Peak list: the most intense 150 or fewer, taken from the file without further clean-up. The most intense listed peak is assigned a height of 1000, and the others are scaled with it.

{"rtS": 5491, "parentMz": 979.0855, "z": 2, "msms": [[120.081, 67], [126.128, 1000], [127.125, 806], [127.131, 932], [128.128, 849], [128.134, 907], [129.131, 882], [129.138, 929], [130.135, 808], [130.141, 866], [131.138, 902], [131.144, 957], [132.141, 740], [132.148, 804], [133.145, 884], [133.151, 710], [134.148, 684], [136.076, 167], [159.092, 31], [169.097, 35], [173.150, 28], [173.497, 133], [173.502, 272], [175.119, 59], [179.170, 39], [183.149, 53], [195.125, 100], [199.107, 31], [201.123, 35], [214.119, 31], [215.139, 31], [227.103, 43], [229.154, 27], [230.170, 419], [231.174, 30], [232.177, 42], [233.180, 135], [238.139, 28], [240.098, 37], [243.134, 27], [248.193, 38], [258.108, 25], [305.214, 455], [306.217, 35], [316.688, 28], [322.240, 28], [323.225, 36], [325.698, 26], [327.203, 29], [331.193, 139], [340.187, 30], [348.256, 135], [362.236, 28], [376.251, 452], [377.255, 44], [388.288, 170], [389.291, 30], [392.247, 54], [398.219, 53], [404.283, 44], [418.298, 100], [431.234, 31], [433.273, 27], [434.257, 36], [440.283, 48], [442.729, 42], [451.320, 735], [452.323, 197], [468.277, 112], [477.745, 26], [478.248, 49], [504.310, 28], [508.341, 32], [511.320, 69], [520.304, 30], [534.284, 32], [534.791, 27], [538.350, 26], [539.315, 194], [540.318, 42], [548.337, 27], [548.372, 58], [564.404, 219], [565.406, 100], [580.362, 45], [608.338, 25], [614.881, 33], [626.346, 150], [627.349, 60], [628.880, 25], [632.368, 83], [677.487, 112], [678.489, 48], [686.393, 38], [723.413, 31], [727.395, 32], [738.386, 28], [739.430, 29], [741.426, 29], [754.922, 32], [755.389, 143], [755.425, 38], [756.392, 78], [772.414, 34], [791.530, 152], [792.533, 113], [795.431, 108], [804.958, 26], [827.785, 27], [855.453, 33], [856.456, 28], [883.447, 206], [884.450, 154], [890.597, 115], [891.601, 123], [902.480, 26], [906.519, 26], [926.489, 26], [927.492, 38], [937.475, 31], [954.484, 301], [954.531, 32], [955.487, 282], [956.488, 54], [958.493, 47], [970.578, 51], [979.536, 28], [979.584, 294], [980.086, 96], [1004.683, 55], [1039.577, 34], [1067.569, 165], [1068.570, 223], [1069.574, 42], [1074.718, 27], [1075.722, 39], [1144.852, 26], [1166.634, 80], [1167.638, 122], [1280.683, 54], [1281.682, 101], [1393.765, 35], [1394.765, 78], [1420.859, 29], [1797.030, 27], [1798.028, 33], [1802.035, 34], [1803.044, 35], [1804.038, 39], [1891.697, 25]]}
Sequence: [+304.2071]-AYSEQAIVNLLK[+304.2071]
Match probability: 99%
Modifications: a TMTpro tag on the N-terminus and a TMTpro tag on K12
Monoisotopic mass: 1956.1541 Da
Share of listed intensity explained: 79%
Bond coverage: 11 of 11
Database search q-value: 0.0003
Measured neutral mass: 1956.156 Da
Residues the ladder does not order: none
Peaks accounted for: 451.320 -> y1, 564.404 -> y2, 677.487 -> y3, 791.530 -> y4, 890.597 -> y5, 1074.718 -> y7, 376.251 -> b1, 539.315 -> b2, 626.346 -> b3, 755.389 -> b4, 883.447 -> b5, 954.484 -> b6, 1067.569 -> b7, 1166.634 -> b8, 1280.683 -> b9, 1393.765 -> b10, 608.338 -> b3-H2O, 348.256 -> a1, 511.320 -> a2, 727.395 -> a4, 855.453 -> a5, 926.489 -> a6, 1039.577 -> a7, 970.578 -> prec-NH3(2+), 214.119 -> internal-VN, 240.098 -> internal-EQ-H2O, 258.108 -> internal-EQ, 327.203 -> internal-IVN, 440.283 -> internal-IVNL, 136.076 -> imm(Y), 305.214 -> tag ion, 126.128 -> tag reporter, 127.125 -> tag reporter, 127.131 -> tag reporter, 128.128 -> tag reporter, 128.134 -> tag reporter, 129.131 -> tag reporter, 129.138 -> tag reporter, 130.135 -> tag reporter, 130.141 -> tag reporter, 131.138 -> tag reporter, 131.144 -> tag reporter, 132.141 -> tag reporter, 132.148 -> tag reporter, 133.145 -> tag reporter, 133.151 -> tag reporter, 134.148 -> tag reporter, 306.217 -> tag ion M+1, 377.255 -> b1 M+1, 452.323 -> y1 M+1, 540.318 -> b2 M+1, 565.406 -> y2 M+1, 627.349 -> b3 M+1, 678.489 -> y3 M+1, 756.392 -> b4 M+1, 792.533 -> y4 M+1, 856.456 -> a5 M+1, 884.450 -> b5 M+1, 891.601 -> y5 M+1, 955.487 -> b6 M+1, 956.488 -> b6 M+2

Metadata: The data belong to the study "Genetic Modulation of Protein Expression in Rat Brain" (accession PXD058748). Source organism: Rattus norvegicus. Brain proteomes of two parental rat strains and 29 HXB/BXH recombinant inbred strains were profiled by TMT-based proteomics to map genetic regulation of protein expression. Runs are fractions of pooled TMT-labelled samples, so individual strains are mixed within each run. Experimental condition: material: whole brain. The protein sample was treated with trypsin for digestion. The instrument in this experiment was Orbitrap Fusion; ions were fragmented by HCD.